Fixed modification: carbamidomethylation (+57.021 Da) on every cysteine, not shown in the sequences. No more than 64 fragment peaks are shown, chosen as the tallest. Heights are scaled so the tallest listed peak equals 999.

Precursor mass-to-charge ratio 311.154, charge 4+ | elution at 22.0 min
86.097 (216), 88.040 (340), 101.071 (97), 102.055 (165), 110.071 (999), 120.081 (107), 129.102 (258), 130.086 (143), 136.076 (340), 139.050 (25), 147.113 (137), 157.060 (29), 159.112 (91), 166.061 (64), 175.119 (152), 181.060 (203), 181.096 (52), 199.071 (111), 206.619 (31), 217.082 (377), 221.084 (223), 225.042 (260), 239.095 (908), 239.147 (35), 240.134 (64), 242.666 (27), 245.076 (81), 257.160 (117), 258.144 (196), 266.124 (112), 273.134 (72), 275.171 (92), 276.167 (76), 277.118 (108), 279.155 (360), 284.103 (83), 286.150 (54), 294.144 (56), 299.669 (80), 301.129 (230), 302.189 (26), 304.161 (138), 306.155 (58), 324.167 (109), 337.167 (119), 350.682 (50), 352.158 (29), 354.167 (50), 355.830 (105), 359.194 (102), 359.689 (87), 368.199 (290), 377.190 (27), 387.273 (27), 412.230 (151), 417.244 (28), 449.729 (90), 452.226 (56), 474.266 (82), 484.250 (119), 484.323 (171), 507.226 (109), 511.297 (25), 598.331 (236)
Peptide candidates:
1. VDEYHSVHQK (very strong, 99%)
Theoretical neutral mass: 1240.5836 Da
Explained intensity: 44%
Bond coverage: 7 of 9
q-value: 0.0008
From protein: BBSome complex member BBS2 (Bbs2, Q9CWF6)
Order not shown by the fragments: V1-E3
Matched peaks: 88.040 is Imm-D, 101.071 is Imm-Q, 102.055 is Imm-E, 110.071 is Imm-H, 129.102 is y1-H2O, 130.086 is y1-NH3, 136.076 is Imm-Y, 147.113 is y1, 206.619 is y3++, 257.160 is y2-H2O, 258.144 is y2-NH3, 275.171 is y2, 299.669 is y5++, 306.155 is int HSV-H2O, 324.167 is int HSV, 359.194 is y6-H2O++, 359.689 is y6-NH3++, 368.199 is y6++, 412.230 is y3, 449.729 is y7++, 452.226 is int SVHQ, 511.297 is y4, 598.331 is y5

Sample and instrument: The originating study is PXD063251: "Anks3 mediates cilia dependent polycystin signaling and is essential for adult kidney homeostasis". Species sampled: Mus musculus. Conditions of this sample: strain: Pkd1 flox/flox; Pax8rtTA; TetOCre; material: primary kidney cell culture; extract: anti-Anks3 immunoprecipitate, 75 kDa gel band. The digest was prepared with trypsin. Acquired on Q Exactive Plus.